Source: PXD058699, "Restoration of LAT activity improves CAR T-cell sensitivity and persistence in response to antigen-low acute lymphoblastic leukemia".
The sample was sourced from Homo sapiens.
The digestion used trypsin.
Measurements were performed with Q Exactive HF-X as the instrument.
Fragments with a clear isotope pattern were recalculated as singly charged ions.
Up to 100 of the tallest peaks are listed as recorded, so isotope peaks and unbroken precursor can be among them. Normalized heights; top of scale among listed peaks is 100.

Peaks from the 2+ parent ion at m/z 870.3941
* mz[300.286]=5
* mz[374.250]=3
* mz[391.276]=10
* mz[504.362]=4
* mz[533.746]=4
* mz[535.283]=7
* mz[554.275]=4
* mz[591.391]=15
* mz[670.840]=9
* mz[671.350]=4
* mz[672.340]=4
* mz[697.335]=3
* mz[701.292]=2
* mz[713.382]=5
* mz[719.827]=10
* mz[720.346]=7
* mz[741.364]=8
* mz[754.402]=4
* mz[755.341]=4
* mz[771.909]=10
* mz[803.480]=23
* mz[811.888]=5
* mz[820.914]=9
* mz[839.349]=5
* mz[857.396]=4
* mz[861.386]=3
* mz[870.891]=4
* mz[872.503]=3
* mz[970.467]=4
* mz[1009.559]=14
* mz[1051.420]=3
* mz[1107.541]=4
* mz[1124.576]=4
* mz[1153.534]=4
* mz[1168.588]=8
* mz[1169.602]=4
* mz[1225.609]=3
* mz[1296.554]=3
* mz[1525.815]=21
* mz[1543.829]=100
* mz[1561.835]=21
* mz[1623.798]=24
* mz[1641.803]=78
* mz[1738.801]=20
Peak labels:
- y3-NH3, 374.25
- y3, 391.28
- y4, 504.36
- b5-H3PO4, 535.28
- y9^2+, 554.28
- y5, 591.39
- b6-H3PO4, 672.34
- y12-H3PO4^2+, 719.83
- y13-H3PO4^2+, 755.34
- y7, 803.48
- b7-H3PO4, 839.35
- precursor-H2O^2+, 861.39
- y8-H3PO4, 872.50
- y8, 970.47
- y9-H3PO4, 1009.56
- b9-H3PO4, 1051.42
- y9, 1107.54
- y10-H3PO4, 1124.58
Best hit: K[Label:2H(4)]AS[Phospho]FDHS[Phospho]PDSLPLR[Label:13C(6)] 99%
PTMs: a SILAC label on K1, phosphorylation on S3, phosphorylation on S7 and a heavy SILAC label on R14 | Theoretical neutral mass: 1738.7726 Da | Precursor error: +0.6 ppm | Explained intensity: 26% | Backbone bonds with an ion: 6 of 13 | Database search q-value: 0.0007 | Neutral mass: 1738.774 Da | Stretches of unproven order: K1-D5, P8-D9, P12-R14